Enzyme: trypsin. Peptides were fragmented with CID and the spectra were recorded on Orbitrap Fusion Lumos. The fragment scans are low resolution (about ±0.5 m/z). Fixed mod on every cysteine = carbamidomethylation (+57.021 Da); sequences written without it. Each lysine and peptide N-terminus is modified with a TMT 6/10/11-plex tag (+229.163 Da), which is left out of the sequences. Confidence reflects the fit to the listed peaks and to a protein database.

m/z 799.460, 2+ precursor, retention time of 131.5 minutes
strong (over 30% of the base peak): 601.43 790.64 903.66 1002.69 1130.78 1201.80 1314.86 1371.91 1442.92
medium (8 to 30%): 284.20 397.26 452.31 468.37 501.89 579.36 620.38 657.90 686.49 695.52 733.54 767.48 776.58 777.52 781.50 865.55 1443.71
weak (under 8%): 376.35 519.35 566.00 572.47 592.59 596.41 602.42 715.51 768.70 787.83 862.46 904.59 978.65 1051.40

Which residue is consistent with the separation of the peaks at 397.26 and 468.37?
With a residue mass of 71.04, alanine (A) matches the gap of 71.11.

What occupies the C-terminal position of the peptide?
H (histidine).

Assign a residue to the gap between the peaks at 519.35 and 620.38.
Here the gap is 101.03, a match for threonine (T) with its residue mass of 101.05.

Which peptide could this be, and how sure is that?
STTTIGLVQALGAH, confident, 99%

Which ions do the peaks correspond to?
- 284.20: y3+
- 397.26: y4+
- 468.37: y5+
- 519.35: b3+
- 579.36: y6-NH3+
- 592.59: a4+
- 596.41: y6+
- 620.38: b4+
- 695.52: y7+
- 715.51: b5-H2O+
- 733.54: b5+
- 865.55: y9+
- 903.66: b7+
- 904.59: b7+ isotope
- 978.65: y10+
- 1002.69: b8+
- 1130.78: b9+
- 1201.80: b10+
- 1314.86: b11+
- 1371.91: b12+
- 1442.92: b13+

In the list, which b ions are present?
b3, b4, b5, b7, b8, b9, b10, b11, b12 and b13.

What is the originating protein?
C-1-tetrahydrofolate synthase, cytoplasmic (MTHFD1, P11586), residues 387 to 400.

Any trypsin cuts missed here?
Zero missed sites.

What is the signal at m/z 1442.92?
mz=1442.92; ion=b13+; description=the first 13 residues (STTTIGLVQALGA), charge 1+